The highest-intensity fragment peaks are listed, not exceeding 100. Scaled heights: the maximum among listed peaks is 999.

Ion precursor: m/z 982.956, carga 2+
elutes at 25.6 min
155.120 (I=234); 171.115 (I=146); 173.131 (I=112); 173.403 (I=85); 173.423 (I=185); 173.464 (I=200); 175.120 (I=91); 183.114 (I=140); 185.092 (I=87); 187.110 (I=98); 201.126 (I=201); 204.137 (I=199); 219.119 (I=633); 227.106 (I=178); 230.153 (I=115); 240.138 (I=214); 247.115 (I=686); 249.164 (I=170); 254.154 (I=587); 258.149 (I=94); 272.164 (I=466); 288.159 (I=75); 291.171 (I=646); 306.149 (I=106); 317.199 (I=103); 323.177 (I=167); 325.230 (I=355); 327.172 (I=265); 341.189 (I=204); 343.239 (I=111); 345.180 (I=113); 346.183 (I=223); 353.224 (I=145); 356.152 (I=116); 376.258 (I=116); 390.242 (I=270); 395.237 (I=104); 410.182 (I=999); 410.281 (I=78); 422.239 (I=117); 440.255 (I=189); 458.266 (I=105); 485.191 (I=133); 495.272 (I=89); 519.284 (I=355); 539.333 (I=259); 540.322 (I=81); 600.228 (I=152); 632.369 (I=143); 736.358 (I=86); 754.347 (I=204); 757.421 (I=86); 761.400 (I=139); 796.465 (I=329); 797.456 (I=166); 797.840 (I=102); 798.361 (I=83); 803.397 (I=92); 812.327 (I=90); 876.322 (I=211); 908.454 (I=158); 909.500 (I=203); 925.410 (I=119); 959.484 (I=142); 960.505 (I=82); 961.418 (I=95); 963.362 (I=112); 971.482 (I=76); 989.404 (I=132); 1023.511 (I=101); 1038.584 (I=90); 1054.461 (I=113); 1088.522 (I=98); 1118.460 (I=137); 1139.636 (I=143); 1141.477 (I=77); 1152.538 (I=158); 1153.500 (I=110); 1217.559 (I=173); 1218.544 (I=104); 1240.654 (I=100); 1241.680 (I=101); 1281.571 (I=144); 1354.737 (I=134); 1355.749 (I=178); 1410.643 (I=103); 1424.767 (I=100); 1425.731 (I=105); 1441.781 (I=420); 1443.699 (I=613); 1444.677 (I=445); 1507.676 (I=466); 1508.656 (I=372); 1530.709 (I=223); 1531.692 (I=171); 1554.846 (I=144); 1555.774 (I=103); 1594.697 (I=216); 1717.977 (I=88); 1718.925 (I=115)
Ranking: {"IGTVSPEEEDM[Oxidation]EIEVSGK": 0.99}
Bond coverage: 12 of 17 | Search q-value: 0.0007 | Protein's organism: Fusobacterium nucleatum | Precursor neutral mass: 1963.897 Da | Order not fixed by the main ion series: I1-G2, P6-E7, E9-D10, M11-E12, G17-K18
Fragment ions: 171.115 -> b2, 187.110 -> y2-17, 204.137 -> y2, 240.138 -> internal GTV-18, 254.154 -> b3-18, 258.149 -> internal GTV, 272.164 -> b3, 288.159 -> internal TVS, 291.171 -> y3, 345.180 -> internal GTVS, 353.224 -> b4-18, 356.152 -> internal PEE, 390.242 -> y4, 440.255 -> b5-18, 458.266 -> b5, 485.191 -> internal PEEE, 519.284 -> y5, 632.369 -> y6, 754.347 -> y13(2+), 908.454 -> y8, 959.484 -> y9-64, 1088.522 -> y10-64, 1152.538 -> y10, 1281.571 -> y11, 1507.676 -> y13, 1530.709 -> y14-64, 1594.697 -> y14

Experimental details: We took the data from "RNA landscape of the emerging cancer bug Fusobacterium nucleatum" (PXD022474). The origin of the sample is Fusobacterium nucleatum subsp. nucleatum ATCC 23726. The digestion used trypsin. Which instrument and fragmentation? Orbitrap Fusion and HCD.